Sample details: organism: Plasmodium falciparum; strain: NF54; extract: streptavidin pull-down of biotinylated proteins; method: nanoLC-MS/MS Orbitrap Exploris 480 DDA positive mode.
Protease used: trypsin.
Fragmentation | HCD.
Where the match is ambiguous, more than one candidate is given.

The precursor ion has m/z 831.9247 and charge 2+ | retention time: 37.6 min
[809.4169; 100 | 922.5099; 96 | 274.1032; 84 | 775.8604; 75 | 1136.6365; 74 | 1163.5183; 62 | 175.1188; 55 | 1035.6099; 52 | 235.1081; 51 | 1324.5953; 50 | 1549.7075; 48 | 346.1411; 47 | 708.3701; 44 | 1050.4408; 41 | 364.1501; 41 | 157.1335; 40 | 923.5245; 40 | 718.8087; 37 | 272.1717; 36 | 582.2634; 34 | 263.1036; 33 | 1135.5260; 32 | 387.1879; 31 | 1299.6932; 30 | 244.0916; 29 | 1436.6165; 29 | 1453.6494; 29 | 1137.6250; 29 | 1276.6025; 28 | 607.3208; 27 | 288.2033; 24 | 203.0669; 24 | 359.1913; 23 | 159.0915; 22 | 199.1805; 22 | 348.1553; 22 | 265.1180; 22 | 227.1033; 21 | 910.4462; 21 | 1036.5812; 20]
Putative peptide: DFTYTLLTTAYTPR
Match probability: 99%
Mods: none | Chemical formula: C77H115N17O24 | Theoretical neutral mass: 1661.8301 Da | Matched intensity: 39% | Bonds covered: 9 of 13 | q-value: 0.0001 | Precursor neutral mass: 1661.835 Da
Assignments: y1 at 175.1188, a2 at 235.1081, b2 at 263.1036, y2 at 272.1717, b3-H2O at 346.1411, b3 at 364.1501, y5 at 607.3208, y6 at 708.3701, y7 at 809.4169, y8 at 922.5099, y10 at 1136.6365, y11 at 1299.6932